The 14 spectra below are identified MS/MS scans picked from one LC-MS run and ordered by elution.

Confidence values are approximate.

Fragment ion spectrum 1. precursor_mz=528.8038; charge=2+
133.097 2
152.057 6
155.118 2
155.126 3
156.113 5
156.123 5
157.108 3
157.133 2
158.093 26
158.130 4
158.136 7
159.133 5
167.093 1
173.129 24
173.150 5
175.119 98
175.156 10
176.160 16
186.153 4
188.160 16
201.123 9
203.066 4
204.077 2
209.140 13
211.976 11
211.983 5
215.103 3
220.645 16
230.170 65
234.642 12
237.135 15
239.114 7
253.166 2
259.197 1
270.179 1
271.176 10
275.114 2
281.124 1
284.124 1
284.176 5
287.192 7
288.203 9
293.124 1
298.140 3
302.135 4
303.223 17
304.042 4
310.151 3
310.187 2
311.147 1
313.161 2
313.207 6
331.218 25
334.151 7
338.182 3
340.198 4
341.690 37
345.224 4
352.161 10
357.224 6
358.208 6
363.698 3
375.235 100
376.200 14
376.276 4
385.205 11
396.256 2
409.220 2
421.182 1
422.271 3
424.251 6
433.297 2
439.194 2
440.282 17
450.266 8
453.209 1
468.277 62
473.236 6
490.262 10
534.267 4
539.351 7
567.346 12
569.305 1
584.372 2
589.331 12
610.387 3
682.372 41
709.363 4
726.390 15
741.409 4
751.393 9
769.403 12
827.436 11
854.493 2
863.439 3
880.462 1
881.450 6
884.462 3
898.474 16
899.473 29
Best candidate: [TMT6plex]-THVDSLR - 99%
Mods: a TMT 6/10/11-plex tag on the N-terminus; Chemical formula: C42[13C]4H78N13[15N]O14; Precursor error: +0.4 ppm; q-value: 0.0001; Order not shown by the fragments: none
Fragment assignments:
y1-H2O	157.108
y1-NH3	158.093
SL-CO internal	173.129
y1	175.119
SL internal	201.123
DS internal	203.066
HV-CO internal	209.140
VD internal	215.103
tag ion	230.170
HV internal	237.135
y2-NH3	271.176
VDS-H2O internal	284.124
y2	288.203
VDS internal	302.135
a1	303.223
b1	331.218
b4(2+)	341.690
HVD internal	352.161
y3-H2O	357.224
y3-NH3	358.208
y6(2+)	363.698
y3	375.235
b5-H2O(2+)	376.200
b5(2+)	385.205
HVDS internal	439.194
a2	440.282
b2-H2O	450.266
b2	468.277
y4-NH3	473.236
y4	490.262
a3	539.351
b3	567.346
y5	589.331
b4	682.372
y6-NH3	709.363
y6	726.390
a5	741.409
b5-H2O	751.393
b5	769.403

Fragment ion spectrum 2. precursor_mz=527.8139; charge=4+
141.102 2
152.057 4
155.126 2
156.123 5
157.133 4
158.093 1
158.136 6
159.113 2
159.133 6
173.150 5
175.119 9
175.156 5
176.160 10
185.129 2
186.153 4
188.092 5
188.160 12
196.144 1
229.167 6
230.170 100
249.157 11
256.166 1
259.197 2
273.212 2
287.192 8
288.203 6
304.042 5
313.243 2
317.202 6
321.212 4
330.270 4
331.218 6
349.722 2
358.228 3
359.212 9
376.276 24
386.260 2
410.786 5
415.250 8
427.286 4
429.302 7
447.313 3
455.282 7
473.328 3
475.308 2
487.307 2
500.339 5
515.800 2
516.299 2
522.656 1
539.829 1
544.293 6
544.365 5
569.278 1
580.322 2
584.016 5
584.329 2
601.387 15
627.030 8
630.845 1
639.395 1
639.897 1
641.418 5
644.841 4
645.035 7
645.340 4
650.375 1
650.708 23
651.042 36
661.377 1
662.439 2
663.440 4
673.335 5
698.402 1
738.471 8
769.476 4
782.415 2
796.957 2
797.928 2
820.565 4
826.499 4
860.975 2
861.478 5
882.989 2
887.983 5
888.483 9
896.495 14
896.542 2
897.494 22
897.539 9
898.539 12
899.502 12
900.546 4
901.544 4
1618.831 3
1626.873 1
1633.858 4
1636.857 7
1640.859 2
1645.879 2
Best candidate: [TMT6plex]-EGQEK[TMT6plex]EESK[TMT6plex]K[TMT6plex] - 90%
Mods: a TMT 6/10/11-plex tag on the N-terminus, a TMT 6/10/11-plex tag on K5, a TMT 6/10/11-plex tag on K9 and a TMT 6/10/11-plex tag on K10; Chemical formula: C80[13C]16H162N18[15N]4O29; Precursor error: -1.5 ppm; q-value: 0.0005; Order not shown by the fragments: G2-Q3, S8-K9
Fragment assignments:
tag ion	230.170
a1	331.218
b1	359.212
y1	376.276
y3(2+)	410.786
y4(2+)	475.308
b5(2+)	515.800
a3	516.299
y5(2+)	539.829
b3	544.293
b6(2+)	580.322
y9(3+)	584.016
b7(2+)	644.841
a4	645.340
b4	673.335
y3	820.565

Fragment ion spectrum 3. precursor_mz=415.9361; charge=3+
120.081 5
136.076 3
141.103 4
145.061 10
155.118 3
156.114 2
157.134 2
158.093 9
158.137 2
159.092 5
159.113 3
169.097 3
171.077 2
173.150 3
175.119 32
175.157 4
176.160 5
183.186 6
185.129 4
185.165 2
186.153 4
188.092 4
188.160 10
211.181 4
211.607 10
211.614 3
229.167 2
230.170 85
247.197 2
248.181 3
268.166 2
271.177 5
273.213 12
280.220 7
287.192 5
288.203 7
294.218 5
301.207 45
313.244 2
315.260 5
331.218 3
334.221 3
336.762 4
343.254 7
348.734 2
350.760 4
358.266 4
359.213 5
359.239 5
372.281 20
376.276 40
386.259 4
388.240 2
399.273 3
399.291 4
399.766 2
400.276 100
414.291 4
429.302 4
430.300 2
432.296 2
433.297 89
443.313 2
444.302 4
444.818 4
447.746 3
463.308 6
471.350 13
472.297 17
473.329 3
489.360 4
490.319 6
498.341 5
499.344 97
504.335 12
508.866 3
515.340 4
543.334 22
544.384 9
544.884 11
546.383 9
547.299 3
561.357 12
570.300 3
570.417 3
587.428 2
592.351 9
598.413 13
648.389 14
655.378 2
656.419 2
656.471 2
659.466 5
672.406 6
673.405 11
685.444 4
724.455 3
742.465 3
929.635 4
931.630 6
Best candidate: [TMT6plex]-AVVVSGAGK[TMT6plex] - 99%
Mods: a TMT 6/10/11-plex tag on the N-terminus and a TMT 6/10/11-plex tag on K9; Chemical formula: C50[13C]8H102N12[15N]2O15; Precursor error: +0.5 ppm; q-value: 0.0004; Order not shown by the fragments: none
Fragment assignments:
SG internal	145.061
tag ion	230.170
a1	273.213
b1	301.207
y1-H2O	358.266
a2	372.281
y1	376.276
b2	400.276
y2	433.297
a3	471.350
b3	499.344
y3	504.335
y4	561.357
a4	570.417
b4	598.413
y5	648.389
b5	685.444
b6-H2O	724.455
b6	742.465

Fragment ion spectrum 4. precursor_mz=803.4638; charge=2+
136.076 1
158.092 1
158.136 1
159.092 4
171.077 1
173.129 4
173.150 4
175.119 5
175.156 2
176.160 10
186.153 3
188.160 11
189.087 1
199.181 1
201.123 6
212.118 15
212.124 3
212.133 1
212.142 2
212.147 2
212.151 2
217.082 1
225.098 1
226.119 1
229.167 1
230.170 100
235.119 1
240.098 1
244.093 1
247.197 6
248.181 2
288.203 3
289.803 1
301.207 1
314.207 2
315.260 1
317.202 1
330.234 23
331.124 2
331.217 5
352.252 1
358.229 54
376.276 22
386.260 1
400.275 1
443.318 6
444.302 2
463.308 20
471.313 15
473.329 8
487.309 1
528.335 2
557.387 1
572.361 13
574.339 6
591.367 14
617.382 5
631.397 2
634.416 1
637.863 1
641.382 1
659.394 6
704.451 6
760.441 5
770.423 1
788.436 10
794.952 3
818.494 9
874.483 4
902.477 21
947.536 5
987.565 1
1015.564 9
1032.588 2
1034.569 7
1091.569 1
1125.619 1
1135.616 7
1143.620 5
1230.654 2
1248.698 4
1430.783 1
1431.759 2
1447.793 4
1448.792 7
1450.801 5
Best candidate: [TMT6plex]-QLTSENLQSK[TMT6plex] - 99%
Mods: a TMT 6/10/11-plex tag on the N-terminus and a TMT 6/10/11-plex tag on K10; Chemical formula: C63[13C]8H122N16[15N]2O23; Precursor error: -0.5 ppm; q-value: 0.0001; Order not shown by the fragments: none
Fragment assignments:
TS-H2O internal	171.077
TS internal	189.087
SE internal	217.082
tag ion	230.170
EN internal	244.093
a1	330.234
SEN internal	331.124
b1	358.229
y1	376.276
a2	443.318
y2	463.308
b2	471.313
b3	572.361
y3-NH3	574.339
y3	591.367
a4	631.397
b4-H2O	641.382
b4	659.394
y4	704.451
a5	760.441
b5-H2O	770.423
b5	788.436
p-NH3(2+)	794.952
y5	818.494
a6	874.483
b6	902.477
y6	947.536
a7	987.565
b7	1015.564
y7	1034.569
b8-H2O	1125.619
y8	1135.616
b8	1143.620
b9	1230.654
y9	1248.698

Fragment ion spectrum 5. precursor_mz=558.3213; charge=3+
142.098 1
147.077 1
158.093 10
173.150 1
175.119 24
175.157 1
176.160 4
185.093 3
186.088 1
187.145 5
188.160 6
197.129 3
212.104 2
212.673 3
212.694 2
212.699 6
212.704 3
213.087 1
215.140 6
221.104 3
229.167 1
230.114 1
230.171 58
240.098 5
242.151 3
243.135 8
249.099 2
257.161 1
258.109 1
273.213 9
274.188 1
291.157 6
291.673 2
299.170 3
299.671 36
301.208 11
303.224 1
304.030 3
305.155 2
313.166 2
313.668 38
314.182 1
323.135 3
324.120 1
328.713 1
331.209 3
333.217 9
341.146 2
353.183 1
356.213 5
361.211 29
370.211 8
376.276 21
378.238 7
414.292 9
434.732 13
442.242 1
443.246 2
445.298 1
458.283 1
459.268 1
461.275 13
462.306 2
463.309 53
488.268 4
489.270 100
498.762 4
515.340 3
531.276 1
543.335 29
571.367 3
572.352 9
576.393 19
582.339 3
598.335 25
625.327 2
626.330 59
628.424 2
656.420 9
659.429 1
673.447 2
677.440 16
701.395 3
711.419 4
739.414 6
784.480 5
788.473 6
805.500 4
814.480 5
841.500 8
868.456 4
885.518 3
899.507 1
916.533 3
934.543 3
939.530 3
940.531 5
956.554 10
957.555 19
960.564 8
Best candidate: [TMT6plex]-MQHLEQTLSK[TMT6plex] - 99%
Mods: a TMT 6/10/11-plex tag on the N-terminus and a TMT 6/10/11-plex tag on K10; Chemical formula: C67[13C]8H127N17[15N]2O21S; Precursor error: +2.2 ppm; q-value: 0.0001; Order not shown by the fragments: none
Fragment assignments:
TL-CO internal	187.145
TL-H2O internal	197.129
QT-H2O internal	212.104
TL internal	215.140
QT internal	230.114
tag ion	230.171
EQ-H2O internal	240.098
LE internal	243.135
EQ internal	258.109
b3-NH3(2+)	305.155
b3(2+)	313.668
a1	333.217
b1	361.211
b4(2+)	370.211
y1	376.276
b5(2+)	434.732
y2-H2O	445.298
a2	461.275
y2	463.309
b2	489.270
b6(2+)	498.762
y3	576.393
a3	598.335
b3	626.330
y4-H2O	659.429
y4	677.440
a4	711.419
b4	739.414
y5-NH3	788.473
y5	805.500
b5	868.456
y6-H2O	916.533
y6	934.543
Probable co-eluting peptide: [TMT6plex]-ALELQGVR (2+), giving y1 175.119, y2 274.188, y3 331.209, b2 414.292, y4 459.268, b3 543.335, y5 572.352, b4 656.420, y6 701.395, b5 784.480, y7 814.480, b6 841.500

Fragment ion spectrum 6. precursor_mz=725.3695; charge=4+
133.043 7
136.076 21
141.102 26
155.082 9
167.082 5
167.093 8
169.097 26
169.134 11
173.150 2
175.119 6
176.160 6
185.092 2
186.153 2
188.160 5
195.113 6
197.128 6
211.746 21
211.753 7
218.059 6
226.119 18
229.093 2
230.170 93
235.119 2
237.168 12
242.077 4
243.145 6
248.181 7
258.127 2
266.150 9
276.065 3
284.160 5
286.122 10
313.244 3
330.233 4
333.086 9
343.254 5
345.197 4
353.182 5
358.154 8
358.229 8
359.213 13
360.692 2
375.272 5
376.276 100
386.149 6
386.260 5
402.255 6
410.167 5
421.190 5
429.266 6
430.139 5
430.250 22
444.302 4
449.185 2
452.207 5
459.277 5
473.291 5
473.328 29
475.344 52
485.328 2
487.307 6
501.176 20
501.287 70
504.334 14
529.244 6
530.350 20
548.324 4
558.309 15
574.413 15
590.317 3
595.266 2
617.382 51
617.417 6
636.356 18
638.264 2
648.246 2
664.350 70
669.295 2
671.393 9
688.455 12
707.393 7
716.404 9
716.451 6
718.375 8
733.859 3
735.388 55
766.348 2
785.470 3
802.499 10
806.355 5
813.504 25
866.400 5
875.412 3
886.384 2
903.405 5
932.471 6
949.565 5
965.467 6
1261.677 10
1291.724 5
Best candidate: [TMT6plex]-EAAYAPPASGNQNHPGMYPVSGPK[TMT6plex] - 99%
Mods: a TMT 6/10/11-plex tag on the N-terminus and a TMT 6/10/11-plex tag on K24; Chemical formula: C123[13C]8H198N32[15N]2O38S; Precursor error: -1.6 ppm; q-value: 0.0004; Order not shown by the fragments: P6-H14, P15-Y18
Fragment assignments:
immonium Y	136.076
AP-CO internal	141.102
PG internal	155.082
AP internal	169.097
PV-CO internal	169.134
PP internal	195.113
PV internal	197.128
tag ion	230.170
HP internal	235.119
y2(2+)	237.168
APP internal	266.150
PVS internal	284.160
PGM internal	286.122
PPAS internal	353.182
b1	359.213
y1	376.276
a2	402.255
b2	430.250
PGMY internal	449.185
a3	473.291
y2	473.328
b3	501.287
y3	530.350
y4	617.382
a4	636.356
b4	664.350
a5	707.393
y5	716.451
b5	735.388
y6	813.504
y10	1261.677

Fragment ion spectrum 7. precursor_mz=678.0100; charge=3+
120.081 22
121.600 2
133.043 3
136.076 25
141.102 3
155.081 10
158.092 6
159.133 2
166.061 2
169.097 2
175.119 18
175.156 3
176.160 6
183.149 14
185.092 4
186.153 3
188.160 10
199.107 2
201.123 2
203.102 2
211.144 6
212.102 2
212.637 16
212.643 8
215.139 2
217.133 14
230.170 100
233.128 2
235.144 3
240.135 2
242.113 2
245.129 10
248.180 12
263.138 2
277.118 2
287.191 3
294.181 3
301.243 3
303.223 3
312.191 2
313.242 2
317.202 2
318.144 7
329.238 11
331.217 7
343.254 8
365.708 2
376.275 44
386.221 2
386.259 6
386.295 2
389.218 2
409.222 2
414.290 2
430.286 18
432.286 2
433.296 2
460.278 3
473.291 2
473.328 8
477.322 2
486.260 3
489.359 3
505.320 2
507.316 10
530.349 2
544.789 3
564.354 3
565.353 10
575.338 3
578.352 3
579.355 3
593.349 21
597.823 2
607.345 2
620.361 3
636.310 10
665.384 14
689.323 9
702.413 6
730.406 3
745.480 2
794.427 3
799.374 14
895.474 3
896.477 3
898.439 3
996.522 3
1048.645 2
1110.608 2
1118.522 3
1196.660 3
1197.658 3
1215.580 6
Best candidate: [TMT6plex]-VTYHSPGYVYGQFER - 99%
Mods: a TMT 6/10/11-plex tag on the N-terminus; Chemical formula: C92[13C]4H135N22[15N]O26; Precursor error: +1.4 ppm; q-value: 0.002; Order not shown by the fragments: G11-E14
Fragment assignments:
immonium F	120.081
immonium Y	136.076
y1-NH3	158.092
y1	175.119
tag ion	230.170
SPG internal	242.113
a1	301.243
PGY internal	318.144
b1	329.238
b4(2+)	365.708
b5(2+)	409.222
b2	430.286
b7(2+)	486.260
a3	565.353
b3-H2O	575.338
b3	593.349
y5	636.310
a4	702.413
b4	730.406
y6	799.374
b6-H2O	896.477
y7	898.439
y9	1118.522
y10	1215.580

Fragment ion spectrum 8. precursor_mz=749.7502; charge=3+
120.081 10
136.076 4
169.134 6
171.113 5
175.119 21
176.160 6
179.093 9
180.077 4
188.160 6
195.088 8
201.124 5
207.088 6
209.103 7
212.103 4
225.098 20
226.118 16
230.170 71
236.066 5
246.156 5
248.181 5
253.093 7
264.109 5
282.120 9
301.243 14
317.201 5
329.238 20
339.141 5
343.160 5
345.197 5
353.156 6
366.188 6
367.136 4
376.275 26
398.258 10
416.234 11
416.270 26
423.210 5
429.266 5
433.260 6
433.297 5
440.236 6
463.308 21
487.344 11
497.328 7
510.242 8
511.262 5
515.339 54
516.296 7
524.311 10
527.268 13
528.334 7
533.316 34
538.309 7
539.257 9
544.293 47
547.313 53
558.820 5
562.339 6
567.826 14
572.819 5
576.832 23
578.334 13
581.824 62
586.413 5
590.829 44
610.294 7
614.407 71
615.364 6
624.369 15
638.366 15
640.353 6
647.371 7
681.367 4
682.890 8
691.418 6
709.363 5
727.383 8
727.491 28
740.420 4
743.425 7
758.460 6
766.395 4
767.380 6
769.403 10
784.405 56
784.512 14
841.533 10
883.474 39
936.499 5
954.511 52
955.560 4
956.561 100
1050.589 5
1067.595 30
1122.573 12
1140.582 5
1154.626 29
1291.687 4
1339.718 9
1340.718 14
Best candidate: [TMT6plex]-VSVVLGGDHSLAVGSISGHAR - 99%
Mods: a TMT 6/10/11-plex tag on the N-terminus; Chemical formula: C94[13C]4H164N29[15N]O30; Precursor error: -2.1 ppm; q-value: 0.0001; Order not shown by the fragments: G18-H19
Fragment assignments:
LG internal	171.113
y1	175.119
GH internal	195.088
SL internal	201.124
HS-H2O internal	207.088
HA internal	209.103
HS internal	225.098
tag ion	230.170
y2	246.156
DH internal	253.093
SGH-H2O internal	264.109
SGH internal	282.120
a1	301.243
b1	329.238
LGGD internal	343.160
SGHA internal	353.156
y3-NH3	366.188
GGDH internal	367.136
b2-H2O	398.258
b2	416.270
y4-NH3	423.210
y4	440.236
a3	487.344
b3-H2O	497.328
y5-NH3	510.242
b3	515.339
y5	527.268
b9-H2O(2+)	538.309
b9(2+)	547.313
b10-H2O(2+)	581.824
a4	586.413
b10(2+)	590.829
b4	614.407
b11-H2O(2+)	638.366
y6	640.353
b11(2+)	647.371
b12(2+)	682.890
y7	727.383
b5	727.491
y8-H2O	766.395
y8-NH3	767.380
y8	784.405
b6	784.512
b7	841.533
y9	883.474
y10-H2O	936.499
y10	954.511
b8	956.561
y11	1067.595
y12	1154.626
y13	1291.687

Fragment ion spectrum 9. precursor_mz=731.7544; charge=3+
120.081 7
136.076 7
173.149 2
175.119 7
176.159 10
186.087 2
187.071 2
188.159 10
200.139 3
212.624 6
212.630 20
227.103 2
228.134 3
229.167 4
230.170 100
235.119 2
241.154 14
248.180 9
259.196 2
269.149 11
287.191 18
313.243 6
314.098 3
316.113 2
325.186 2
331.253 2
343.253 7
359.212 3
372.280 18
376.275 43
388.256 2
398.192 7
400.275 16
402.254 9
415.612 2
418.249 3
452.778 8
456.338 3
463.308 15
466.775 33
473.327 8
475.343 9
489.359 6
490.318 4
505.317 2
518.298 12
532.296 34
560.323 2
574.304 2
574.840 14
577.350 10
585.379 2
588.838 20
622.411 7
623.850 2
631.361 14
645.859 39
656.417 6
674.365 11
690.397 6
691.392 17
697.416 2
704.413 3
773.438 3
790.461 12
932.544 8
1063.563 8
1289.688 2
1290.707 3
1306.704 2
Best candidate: [TMT6plex]-K[TMT6plex]SEEMLNIVNNSK[TMT6plex] - 99%
Mods: a TMT 6/10/11-plex tag on the N-terminus, a TMT 6/10/11-plex tag on K1 and a TMT 6/10/11-plex tag on K13; Chemical formula: C86[13C]12H168N21[15N]3O29S; Precursor error: -1.4 ppm; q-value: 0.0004; Order not shown by the fragments: K1-E3
Fragment assignments:
tag ion	230.170
y1	376.275
b3(2+)	402.254
y2	463.308
b4(2+)	466.775
b5(2+)	532.296
y3-NH3	560.323
y3	577.350
b6(2+)	588.838
y9(2+)	631.361
b7(2+)	645.859
y4-NH3	674.365
y4	691.392
y5-NH3	773.438
y5	790.461
b4	932.544
b7	1290.707

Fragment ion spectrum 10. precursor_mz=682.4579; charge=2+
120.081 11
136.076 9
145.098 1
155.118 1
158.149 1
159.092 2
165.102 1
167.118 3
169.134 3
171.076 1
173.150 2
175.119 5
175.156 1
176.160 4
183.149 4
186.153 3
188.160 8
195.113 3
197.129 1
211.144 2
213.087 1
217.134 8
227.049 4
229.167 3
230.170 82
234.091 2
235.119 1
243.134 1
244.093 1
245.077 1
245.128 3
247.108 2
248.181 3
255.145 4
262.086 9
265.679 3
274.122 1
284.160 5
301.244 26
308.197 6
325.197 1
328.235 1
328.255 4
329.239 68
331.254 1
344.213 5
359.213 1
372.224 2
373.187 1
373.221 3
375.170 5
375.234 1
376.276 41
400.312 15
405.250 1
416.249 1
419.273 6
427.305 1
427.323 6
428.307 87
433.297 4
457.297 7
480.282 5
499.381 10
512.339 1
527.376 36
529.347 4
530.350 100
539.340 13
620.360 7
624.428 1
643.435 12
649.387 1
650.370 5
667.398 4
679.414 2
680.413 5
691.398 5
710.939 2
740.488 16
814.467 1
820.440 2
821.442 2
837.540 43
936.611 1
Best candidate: [TMT6plex]-VVVPPLPGK[TMT6plex] - 99%
Mods: a TMT 6/10/11-plex tag on the N-terminus and a TMT 6/10/11-plex tag on K9; Chemical formula: C60[13C]8H116N12[15N]2O14; Precursor error: +0.6 ppm; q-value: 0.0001; Order not shown by the fragments: none
Fragment assignments:
PP-CO internal	167.118
VP-CO internal	169.134
PL-CO internal	183.149
PP internal	195.113
VP internal	197.129
PL internal	211.144
tag ion	230.170
a1	301.244
PPL internal	308.197
b1	329.239
y1	376.276
a2	400.312
PPLP internal	405.250
y6(2+)	419.273
b2	428.307
y2	433.297
a3	499.381
y3-H2O	512.339
b3	527.376
y3	530.350
b4	624.428
y4	643.435
y5	740.488
y6	837.540
y7	936.611

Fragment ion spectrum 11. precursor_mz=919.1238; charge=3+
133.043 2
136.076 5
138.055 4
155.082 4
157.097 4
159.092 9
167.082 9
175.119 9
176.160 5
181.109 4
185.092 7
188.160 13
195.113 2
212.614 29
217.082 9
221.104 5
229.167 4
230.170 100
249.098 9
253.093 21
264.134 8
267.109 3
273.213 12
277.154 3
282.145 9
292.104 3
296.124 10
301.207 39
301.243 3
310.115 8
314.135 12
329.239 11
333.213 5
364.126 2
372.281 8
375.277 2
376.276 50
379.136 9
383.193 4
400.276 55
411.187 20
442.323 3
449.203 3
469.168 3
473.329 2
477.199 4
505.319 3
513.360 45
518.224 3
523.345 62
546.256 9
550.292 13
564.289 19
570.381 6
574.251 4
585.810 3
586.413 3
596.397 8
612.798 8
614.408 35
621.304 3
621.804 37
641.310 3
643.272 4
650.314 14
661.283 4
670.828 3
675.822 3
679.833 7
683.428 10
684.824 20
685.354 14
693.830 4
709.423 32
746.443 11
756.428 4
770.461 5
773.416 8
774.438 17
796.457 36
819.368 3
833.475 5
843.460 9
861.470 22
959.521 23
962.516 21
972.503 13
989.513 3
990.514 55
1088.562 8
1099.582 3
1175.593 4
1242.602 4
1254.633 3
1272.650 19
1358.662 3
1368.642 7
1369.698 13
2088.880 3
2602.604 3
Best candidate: [TMT6plex]-AVLTC[Carbamidomethyl]SEHDGSPPSEYSWFK[TMT6plex] - 99%
Mods: a TMT 6/10/11-plex tag on the N-terminus, carbamidomethylation on C5 and a TMT 6/10/11-plex tag on K20; Chemical formula: C118[13C]8H185N27[15N]2O38S; Precursor error: +4.7 ppm; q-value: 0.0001; Order not shown by the fragments: none
Fragment assignments:
immonium C(cam)	133.043
immonium Y	136.076
SP-CO internal	157.097
immonium W	159.092
SP-H2O internal	167.082
SP internal	185.092
PP internal	195.113
SE internal	217.082
tag ion	230.170
EH-H2O internal	249.098
HD internal	253.093
SPP-H2O internal	264.134
EH internal	267.109
a1	273.213
SPP internal	282.145
PSE-H2O internal	296.124
b1	301.207
HDG internal	310.115
PSE internal	314.135
a2	372.281
y1	376.276
b2	400.276
PPSE internal	411.187
SEHD internal	469.168
PSEY internal	477.199
b3	513.360
y2	523.345
b8(2+)	564.289
PPSEY internal	574.251
a4	586.413
b4-H2O	596.397
b9-H2O(2+)	612.798
b4	614.408
b9(2+)	621.804
b10-H2O(2+)	641.310
b10(2+)	650.314
PPSEYS internal	661.283
b11-H2O(2+)	684.824
y9(2+)	685.354
b11(2+)	693.830
y3	709.423
a5	746.443
b5-H2O	756.428
b5	774.438
y4	796.457
a6	833.475
b6-H2O	843.460
b6	861.470
y5	959.521
a7	962.516
b7-H2O	972.503
b7	990.514
y6	1088.562
y7	1175.593
b9	1242.602
y8-H2O	1254.633
y8	1272.650
b11-H2O	1368.642
y9	1369.698

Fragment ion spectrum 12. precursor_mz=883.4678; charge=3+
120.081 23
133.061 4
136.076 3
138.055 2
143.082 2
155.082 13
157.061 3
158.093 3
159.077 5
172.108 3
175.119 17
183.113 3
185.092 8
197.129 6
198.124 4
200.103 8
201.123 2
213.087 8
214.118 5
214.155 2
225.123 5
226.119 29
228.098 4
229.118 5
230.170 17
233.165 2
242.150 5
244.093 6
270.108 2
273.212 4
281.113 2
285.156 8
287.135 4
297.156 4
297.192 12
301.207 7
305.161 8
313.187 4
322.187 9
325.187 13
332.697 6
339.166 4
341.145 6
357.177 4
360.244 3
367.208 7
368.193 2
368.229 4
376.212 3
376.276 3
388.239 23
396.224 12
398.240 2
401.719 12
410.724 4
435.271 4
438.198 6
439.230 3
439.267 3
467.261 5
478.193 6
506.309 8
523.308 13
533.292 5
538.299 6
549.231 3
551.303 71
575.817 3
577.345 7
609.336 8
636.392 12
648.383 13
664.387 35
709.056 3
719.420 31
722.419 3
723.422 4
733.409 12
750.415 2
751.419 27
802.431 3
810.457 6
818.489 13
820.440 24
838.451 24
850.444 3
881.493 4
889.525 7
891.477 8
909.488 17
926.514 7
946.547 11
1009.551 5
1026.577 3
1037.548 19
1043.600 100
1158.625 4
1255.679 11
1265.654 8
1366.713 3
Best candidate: [TMT6plex]-ASYISSAQLDQPDPGAVAAAAIFR - 99%
Mods: a TMT 6/10/11-plex tag on the N-terminus; Chemical formula: C115[13C]4H187N30[15N]O37; Precursor error: +0.3 ppm; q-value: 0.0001; Order not shown by the fragments: L9-D10
Fragment assignments:
immonium F	120.081
immonium Y	136.076
AA internal	143.082
PG internal	155.082
y1-NH3	158.093
SA internal	159.077
AQ-CO internal	172.108
y1	175.119
IS-H2O internal	183.113
PD-CO internal	185.092
QP-CO internal	198.124
AQ internal	200.103
IS internal	201.123
PD internal	213.087
AAA internal	214.118
QL-CO internal	214.155
QP internal	226.119
LD internal	229.118
tag ion	230.170
QL internal	242.150
DQ internal	244.093
DPG internal	270.108
a1	273.212
AAAA internal	285.156
SAQ internal	287.135
b1	301.207
y2-NH3	305.161
AQL internal	313.187
y2	322.187
PGAV internal	325.187
DQP internal	341.145
QLD internal	357.177
a2	360.244
b2	388.239
PGAVA internal	396.224
y3	435.271
QPDP internal	438.198
PGAVAA internal	467.261
y4	506.309
a3	523.308
b3-H2O	533.292
b3	551.303
y5	577.345
a4	636.392
y6	648.383
b4	664.387
y7	719.420
a5	723.422
b5-H2O	733.409
b5	751.419
a6	810.457
y8	818.489
b6-H2O	820.440
b6	838.451
a7	881.493
y9	889.525
b7-H2O	891.477
b7	909.488
y10	946.547
a8	1009.551
y11-NH3	1026.577
b8	1037.548
y11	1043.600
y12	1158.625
y13	1255.679
b10	1265.654
y14-NH3	1366.713

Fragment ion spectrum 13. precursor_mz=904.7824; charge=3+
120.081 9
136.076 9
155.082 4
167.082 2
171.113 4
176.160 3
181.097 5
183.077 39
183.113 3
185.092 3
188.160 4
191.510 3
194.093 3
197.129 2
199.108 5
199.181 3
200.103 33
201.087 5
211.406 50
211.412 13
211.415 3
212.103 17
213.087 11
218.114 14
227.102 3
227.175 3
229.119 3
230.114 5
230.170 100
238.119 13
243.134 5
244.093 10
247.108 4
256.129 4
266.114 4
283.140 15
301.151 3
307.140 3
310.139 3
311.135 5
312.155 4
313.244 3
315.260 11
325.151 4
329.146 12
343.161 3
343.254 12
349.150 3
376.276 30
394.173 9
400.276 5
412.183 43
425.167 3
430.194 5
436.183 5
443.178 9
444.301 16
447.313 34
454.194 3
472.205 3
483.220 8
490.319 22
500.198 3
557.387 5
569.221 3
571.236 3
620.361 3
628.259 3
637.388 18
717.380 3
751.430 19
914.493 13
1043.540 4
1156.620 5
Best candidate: [Acetyl]-SAQTASGPTEDQVEILEYNFNK[TMT6plex] - 90%
Mods: acetylation on the N-terminus and a TMT 6/10/11-plex tag on K22; Chemical formula: C115[13C]4H183N28[15N]O43; Precursor error: +4.6 ppm; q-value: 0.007; Order not shown by the fragments: S1-A2, A5-I15
Fragment assignments:
immonium F	120.081
immonium Y	136.076
b2-H2O	183.077
b2	201.087
tag ion	230.170
GPT-H2O internal	238.119
GPT internal	256.129
a3	301.151
b3-H2O	311.135
b3	329.146
DQV internal	343.161
y1	376.276
b4-H2O	412.183
b4	430.194
PTED internal	443.178
EDQV internal	472.205
b5-H2O	483.220
y2	490.319
b6-NH3	571.236
y3-NH3	620.361
b7-NH3	628.259
y3	637.388
y4	751.430
y5	914.493
y6	1043.540
y7	1156.620

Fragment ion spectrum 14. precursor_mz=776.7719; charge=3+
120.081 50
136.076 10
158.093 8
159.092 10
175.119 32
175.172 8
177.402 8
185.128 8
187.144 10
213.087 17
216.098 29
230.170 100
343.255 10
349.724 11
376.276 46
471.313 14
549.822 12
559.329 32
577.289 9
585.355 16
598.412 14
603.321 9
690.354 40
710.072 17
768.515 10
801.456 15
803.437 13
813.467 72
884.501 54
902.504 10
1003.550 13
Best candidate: [TMT6plex]-LQNLDALTNLTVLSVQSNR - 99%
Mods: a TMT 6/10/11-plex tag on the N-terminus; Chemical formula: C97[13C]4H175N28[15N]O33; Precursor error: -3.1 ppm; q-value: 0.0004; Order not shown by the fragments: L4-D5, L7-L10, V15-N18
Fragment assignments:
y1-NH3	158.093
y1	175.119
AL internal	185.128
TN internal	216.098
tag ion	230.170
b1	343.255
b2	471.313
y10-H2O(2+)	549.822
b3	585.355
y5	603.321
y6	690.354
y7	803.437
b5	813.467
b6	884.501
y8	902.504
y9	1003.550

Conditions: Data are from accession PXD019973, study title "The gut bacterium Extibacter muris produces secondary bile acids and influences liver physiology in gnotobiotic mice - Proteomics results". The sample originates from Mus musculus. Recorded for this sample: material: liver. The digestion used trypsin. What were the spectra measured on? Q Exactive HF.